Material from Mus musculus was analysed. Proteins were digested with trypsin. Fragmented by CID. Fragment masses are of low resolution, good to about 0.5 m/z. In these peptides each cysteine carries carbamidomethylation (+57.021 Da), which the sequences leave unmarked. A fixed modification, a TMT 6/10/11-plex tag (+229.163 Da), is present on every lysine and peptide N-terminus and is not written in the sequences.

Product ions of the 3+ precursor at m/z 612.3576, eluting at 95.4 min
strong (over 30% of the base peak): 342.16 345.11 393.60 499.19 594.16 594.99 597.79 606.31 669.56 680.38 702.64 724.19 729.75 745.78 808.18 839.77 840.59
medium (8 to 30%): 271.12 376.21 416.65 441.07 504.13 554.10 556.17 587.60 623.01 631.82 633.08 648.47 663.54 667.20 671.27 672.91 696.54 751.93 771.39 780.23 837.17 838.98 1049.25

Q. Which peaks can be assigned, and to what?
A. b1 at 345.11 | b5(2+) at 393.60 | y11(3+) at 441.07 | b8(2+) at 556.17 | b9-H2O(2+) at 597.79 | prec-H2O(3+) at 606.31 | y5 at 623.01 | b4 at 671.27 | b10(2+) at 680.38 | y6 at 724.19 | b11(2+) at 729.75 | y13(2+) at 745.78 | b12-H2O(2+) at 771.39 | b12(2+) at 780.23 | y7 at 837.17 | y9 at 1049.25

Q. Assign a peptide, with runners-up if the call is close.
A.
#1 DGLRDVLLTFVTTR (very strong)

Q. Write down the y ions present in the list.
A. y5, y6, y7, y9, y11 and y13.

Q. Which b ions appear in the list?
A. b1, b4, b5, b8, b10, b11 and b12.

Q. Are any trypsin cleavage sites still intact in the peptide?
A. Yes: after R4 (1 in all).